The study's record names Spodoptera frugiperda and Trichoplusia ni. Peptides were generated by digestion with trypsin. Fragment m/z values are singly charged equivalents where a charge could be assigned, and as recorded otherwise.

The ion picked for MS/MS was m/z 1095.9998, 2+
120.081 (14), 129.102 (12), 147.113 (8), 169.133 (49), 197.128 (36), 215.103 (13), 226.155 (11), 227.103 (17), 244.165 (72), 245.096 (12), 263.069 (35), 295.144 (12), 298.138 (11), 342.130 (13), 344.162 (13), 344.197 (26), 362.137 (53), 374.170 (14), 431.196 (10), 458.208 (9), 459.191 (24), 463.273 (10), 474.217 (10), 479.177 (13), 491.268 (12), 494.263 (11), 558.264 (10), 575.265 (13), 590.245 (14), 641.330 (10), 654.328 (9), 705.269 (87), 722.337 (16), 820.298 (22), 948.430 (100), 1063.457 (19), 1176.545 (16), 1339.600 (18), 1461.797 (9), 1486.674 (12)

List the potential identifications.
1) VDM[+15.9949]PVFFYIDPEFTDDPK (0.99)

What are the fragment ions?
y1 147.113, y2 244.165, y4 474.217, y5 575.265, y6 722.337, y8 948.430, y9 1063.457, y10 1176.545, y11 1339.600, y12 1486.674, b2 215.103, b3 362.137, b4 459.191, b5 558.264, y1-H2O 129.102, y2-H2O 226.155, b3-CH4SO 298.138, b5-CH4SO 494.263, b6-CH4SO 641.330, a4 431.196, int. PV-CO 169.133, int. PV 197.128, int. PE 227.103, int. M[+15.9949]P 245.096, int. DM[+15.9949] 263.069, int. FF 295.144, int. DPE 342.130, int. M[+15.9949]PV 344.162, int. PVF 344.197, int. PEF 374.170, int. FFY 458.208, int. FTDD 479.177, int. PVFF 491.268, int. PEFTD 590.245, int. PVFFY 654.328, int. PEFTDD 705.269, immonium F 120.081

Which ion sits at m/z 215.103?
m/z 215.103 is labelled b2, which refers to the first 2 residues (VD), charge 1+.

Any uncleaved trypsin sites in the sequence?
No site was missed.

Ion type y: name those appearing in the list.
y1, y2, y4, y5, y6, y8, y9, y10, y11 and y12.